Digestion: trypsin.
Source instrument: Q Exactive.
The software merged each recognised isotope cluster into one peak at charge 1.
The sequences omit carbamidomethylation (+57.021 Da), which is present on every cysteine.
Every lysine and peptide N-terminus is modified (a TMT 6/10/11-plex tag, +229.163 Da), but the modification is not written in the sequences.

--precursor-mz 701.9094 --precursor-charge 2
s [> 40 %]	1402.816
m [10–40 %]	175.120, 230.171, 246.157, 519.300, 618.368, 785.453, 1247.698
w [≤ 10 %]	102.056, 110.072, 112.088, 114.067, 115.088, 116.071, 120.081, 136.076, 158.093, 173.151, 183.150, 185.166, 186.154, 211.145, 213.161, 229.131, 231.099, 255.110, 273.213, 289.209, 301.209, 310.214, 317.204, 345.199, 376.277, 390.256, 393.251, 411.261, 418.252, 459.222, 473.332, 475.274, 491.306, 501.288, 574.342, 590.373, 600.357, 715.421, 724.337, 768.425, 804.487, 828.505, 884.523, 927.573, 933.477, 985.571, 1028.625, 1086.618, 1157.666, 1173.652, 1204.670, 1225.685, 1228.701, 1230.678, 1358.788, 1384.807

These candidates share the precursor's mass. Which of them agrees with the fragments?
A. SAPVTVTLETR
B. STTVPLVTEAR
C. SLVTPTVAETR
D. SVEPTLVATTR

Chosen: B (STTVPLVTEAR).

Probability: 0.99
Marked peaks:
immonium E	102.056
immonium R-NH3	112.088
y1-NH3	158.093
y1	175.120
y2-NH3	229.131
intact tag	230.171
y2	246.157
a1	289.209
int VPL	310.214
b1	317.204
a2	390.256
int TVPL	411.261
b2	418.252
y4-NH3	459.222
a3	491.306
b3-H2O	501.288
b3	519.300
a4	590.373
b4-H2O	600.357
b4	618.368
b5	715.421
y7-NH3	768.425
y7	785.453
b6	828.505
y8	884.523
b7	927.573
y9	985.571
b8	1028.625
y10	1086.618
b9	1157.666
b10	1228.701
p	1402.816